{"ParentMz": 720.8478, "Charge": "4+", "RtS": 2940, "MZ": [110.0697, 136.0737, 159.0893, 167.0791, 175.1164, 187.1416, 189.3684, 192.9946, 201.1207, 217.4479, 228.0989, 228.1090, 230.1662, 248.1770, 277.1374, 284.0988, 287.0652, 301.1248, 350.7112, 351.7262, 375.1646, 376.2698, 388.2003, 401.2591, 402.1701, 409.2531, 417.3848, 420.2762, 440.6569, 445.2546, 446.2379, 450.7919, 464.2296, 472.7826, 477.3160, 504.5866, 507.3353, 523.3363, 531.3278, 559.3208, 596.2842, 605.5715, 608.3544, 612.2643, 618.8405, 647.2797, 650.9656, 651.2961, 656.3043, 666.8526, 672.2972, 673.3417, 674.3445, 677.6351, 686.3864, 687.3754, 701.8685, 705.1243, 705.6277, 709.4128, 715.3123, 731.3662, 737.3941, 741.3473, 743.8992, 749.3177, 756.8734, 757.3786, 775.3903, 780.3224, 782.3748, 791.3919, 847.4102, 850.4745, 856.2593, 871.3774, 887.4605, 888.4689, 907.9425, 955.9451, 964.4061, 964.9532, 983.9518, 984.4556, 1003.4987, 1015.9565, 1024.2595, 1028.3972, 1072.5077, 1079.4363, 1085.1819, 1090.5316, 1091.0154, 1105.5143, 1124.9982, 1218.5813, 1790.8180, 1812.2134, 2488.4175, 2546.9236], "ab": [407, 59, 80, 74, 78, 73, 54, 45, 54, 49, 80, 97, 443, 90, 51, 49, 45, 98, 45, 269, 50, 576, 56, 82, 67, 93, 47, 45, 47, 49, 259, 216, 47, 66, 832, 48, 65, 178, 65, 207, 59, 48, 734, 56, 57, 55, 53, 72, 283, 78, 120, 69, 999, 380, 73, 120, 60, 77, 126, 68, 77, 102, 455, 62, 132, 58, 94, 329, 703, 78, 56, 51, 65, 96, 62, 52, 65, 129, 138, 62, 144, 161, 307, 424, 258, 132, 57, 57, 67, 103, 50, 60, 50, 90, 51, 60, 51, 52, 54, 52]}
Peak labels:
110.0697 → imm(H)
230.1662 → cleaved tag
376.2698 → y1
446.2379 → b2
477.3160 → y2
504.5866 → b11+++
531.3278 → a3
559.3208 → b3
596.2842 → b13+++
608.3544 → y3
674.3445 → b4
677.6351 → b15+++
737.3941 → y4
757.3786 → b5-H2O
775.3903 → b5
850.4745 → y5
888.4689 → b6
1003.4987 → b7
1015.9565 → b15++
1090.5316 → b8
1218.5813 → b9
Match: (tmt)-SELDTIDSQHRM(ox)QEDIEMTK(tmt)
How sure: almost certain
Modified residues: a TMT 6/10/11-plex tag on the N-terminus, oxidation on M12 and a TMT 6/10/11-plex tag on K20 | Chemical formula: C113[13C]8H200N30[15N]2O44S2 | Explained intensity: 51% | Cleavages seen: 15 of 19 | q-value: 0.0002
Probably co-isolated: (tmt)-SQLEC(cam)HSDQNM(ox)HQAEEWFK(tmt) (4+, m/z 720.33): b2 445.2546, y2 523.3363, b4 687.3754, y3 709.4128, b5 847.4102, b6 984.4556

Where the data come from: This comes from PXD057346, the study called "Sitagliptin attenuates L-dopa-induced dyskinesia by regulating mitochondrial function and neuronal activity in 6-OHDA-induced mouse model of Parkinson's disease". Species sampled: Mus musculus. Experimental condition: run type: fraction series; material: striatum; mixed conditions: vehicle + L-dopa and sitagliptin + L-dopa; fraction: fraction 09. The protease used was trypsin. Instrument: Orbitrap Exploris 240, HCD.